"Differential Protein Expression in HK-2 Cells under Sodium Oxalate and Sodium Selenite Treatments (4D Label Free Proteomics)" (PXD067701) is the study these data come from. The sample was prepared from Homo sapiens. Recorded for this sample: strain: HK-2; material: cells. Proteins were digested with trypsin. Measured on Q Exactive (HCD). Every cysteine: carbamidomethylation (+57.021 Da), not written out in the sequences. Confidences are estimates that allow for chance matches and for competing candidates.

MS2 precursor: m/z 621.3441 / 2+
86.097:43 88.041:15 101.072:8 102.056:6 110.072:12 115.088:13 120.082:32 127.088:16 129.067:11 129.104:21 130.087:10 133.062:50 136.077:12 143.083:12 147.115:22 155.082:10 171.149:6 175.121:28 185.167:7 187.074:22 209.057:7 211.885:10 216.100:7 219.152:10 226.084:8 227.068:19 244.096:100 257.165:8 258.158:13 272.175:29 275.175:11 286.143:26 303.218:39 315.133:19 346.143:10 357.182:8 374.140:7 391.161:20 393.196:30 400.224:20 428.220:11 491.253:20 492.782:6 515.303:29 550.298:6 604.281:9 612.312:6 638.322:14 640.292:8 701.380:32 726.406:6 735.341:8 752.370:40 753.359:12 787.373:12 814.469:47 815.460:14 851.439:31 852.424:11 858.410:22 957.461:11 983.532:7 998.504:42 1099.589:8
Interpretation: AADGILWPDKR (confidence 0.99)
Modifications: none; Error: +13.9 ppm; Share of listed intensity explained: 40%; Protein: Procollagen-lysine,2-oxoglutarate 5-dioxygenase 2 (PLOD2, O00469); Position in protein: 139-149; Organism: Homo sapiens; Neutral mass: 1240.674 Da
Labelled peaks: 86.097 is L/I immonium; 88.041 is D immonium; 115.088 is a2; 143.083 is b2; 175.121 is y1; 244.096 is int ADG; 286.143 is int DGI; 303.218 is y2; 315.133 is b4; 357.182 is int ADGI; 400.224 is a5; 428.220 is b5; 492.782 is y8++; 515.303 is y4; 550.298 is y9++; 701.380 is y5; 814.469 is y6; 1099.589 is y9